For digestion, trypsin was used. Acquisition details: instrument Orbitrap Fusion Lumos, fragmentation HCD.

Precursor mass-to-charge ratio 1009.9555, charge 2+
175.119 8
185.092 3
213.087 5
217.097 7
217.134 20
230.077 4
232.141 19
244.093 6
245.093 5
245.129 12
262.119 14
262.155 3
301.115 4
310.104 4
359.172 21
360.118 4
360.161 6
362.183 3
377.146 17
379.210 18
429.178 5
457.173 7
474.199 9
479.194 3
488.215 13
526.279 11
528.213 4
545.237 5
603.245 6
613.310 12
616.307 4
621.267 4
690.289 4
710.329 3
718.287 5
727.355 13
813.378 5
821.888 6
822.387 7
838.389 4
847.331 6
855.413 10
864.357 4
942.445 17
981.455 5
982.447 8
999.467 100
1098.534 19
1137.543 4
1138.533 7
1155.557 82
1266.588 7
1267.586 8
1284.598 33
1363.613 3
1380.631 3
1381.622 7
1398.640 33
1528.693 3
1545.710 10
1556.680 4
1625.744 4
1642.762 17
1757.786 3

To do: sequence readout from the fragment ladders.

The precursor at m/z 1009.9555, charge 2+, has a neutral mass of 2017.896 Da.

Stepping through the y ions from the C-terminus, beginning from water plus a proton (19.018):
y1 175.119: +156.101 = R
y2 232.141: +57.022 = G
y3 379.210: +147.069 = F
y4 526.279: +147.069 = F
y5 613.310: +87.031 = S
y6 727.355: +114.045 = N
y7 855.413: +128.058 = Q
y8 942.445: +87.032 = S
y9 999.467: +57.022 = G
y10 1098.534: +99.067 = V
y11 1155.557: +57.023 = G
y12 1284.598: +129.041 = E
y13 1398.640: +114.042 = N
y14 1545.710: +147.070 = F
y15 1642.762: +97.052 = P
y16 1757.786: +115.024 = D
Remainder from the last y ion to MH+: 261.12 = a gap that could be F + N

Take a proton (1.007) as the start and read the b series from the N-terminus:
b2 262.119: +261.112 = a gap that could be F + N
b3 377.146: +115.027 = D
b4 474.199: +97.053 = P
b5 621.267: +147.068 = F
b7 864.357: +243.090 = a gap that could be D + Q, or E + N, or G + W

From these steps alone: {261.112}DPFNEGVGSQNSFFGR.

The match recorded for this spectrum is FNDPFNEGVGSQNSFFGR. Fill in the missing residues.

The gap of 261.112 is FN, calculated 261.111.
The whole peptide comes to 2017.892 Da, against 2017.896 measured.

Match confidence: near certain
Fragment matches: 175.119 [y1], 232.141 [y2], 379.210 [y3], 526.279 [y4], 613.310 [y5], 727.355 [y6], 855.413 [y7], 942.445 [y8], 999.467 [y9], 1098.534 [y10], 1155.557 [y11], 1284.598 [y12], 1398.640 [y13], 1545.710 [y14], 1642.762 [y15], 821.888 [y15²⁺], 1757.786 [y16], 262.119 [b2], 377.146 [b3], 474.199 [b4], 621.267 [b5], 864.357 [b7], 362.183 [y3-NH3], 710.329 [y6-NH3], 838.389 [y7-NH3], 981.455 [y9-H2O], 982.447 [y9-NH3], 1137.543 [y11-H2O], 1138.533 [y11-NH3], 1266.588 [y12-H2O], 1380.631 [y13-H2O], 1381.622 [y13-NH3], 1528.693 [y14-NH3], 1625.744 [y15-NH3], 813.378 [y15-NH3²⁺], 245.093 [b2-NH3], 360.118 [b3-NH3], 457.173 [b4-NH3], 718.287 [b6-NH3], 847.331 [b7-NH3], 185.092 [int(DP-CO)], 213.087 [int(DP)], 217.134 [int(PF-CO)], 230.077 [int(ND)], 244.093 [int(NE)], 245.129 [int(PF)], 301.115 [int(NEG)], 359.172 [int(PFN)], 488.215 [int(PFNE)], 545.237 [int(PFNEG)], 822.387 [y15²⁺ isotope], 1267.586 [y12-H2O isotope]